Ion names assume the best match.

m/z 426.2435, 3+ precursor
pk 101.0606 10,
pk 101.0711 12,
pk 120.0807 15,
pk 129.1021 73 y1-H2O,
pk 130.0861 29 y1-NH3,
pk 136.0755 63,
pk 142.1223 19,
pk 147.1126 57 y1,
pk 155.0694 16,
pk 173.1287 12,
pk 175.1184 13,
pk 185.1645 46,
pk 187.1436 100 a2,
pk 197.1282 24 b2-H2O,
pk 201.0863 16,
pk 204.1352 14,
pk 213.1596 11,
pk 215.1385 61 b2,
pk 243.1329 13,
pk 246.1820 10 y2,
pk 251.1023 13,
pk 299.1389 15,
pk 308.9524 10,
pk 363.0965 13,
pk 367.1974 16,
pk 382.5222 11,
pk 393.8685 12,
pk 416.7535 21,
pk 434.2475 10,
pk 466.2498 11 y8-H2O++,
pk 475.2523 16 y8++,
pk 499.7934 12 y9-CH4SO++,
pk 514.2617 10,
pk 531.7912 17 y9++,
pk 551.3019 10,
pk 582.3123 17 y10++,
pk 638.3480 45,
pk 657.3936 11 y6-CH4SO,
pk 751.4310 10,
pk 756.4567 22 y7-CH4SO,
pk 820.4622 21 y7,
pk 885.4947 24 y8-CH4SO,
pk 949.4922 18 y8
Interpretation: LTIEVM[Oxidation]KEAVK
Certainty: near certain, 99%
Lower-ranked matches: -
Modifications: oxidation on M6
Chemical formula: C56H101N13O18S
Calculated monoisotopic mass: 1275.7108 Da
Mass error: -1.7 ppm
Matched intensity: 54%
Backbone bonds with an ion: 6 of 10
Neutral mass: 1275.709 Da
Residues the ladder does not order: V5-A9

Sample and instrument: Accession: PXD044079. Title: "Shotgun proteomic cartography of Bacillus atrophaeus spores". Derived from Bacillus atrophaeus ATCC 9372. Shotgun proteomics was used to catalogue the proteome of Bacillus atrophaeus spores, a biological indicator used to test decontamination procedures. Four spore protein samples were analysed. Recorded for this sample: strain: ATCC 9372; material: spores; extract: SDS-PAGE single band, trypsin digest. The peptides come from proteins digested with trypsin. The measurements were made on Q Exactive HF.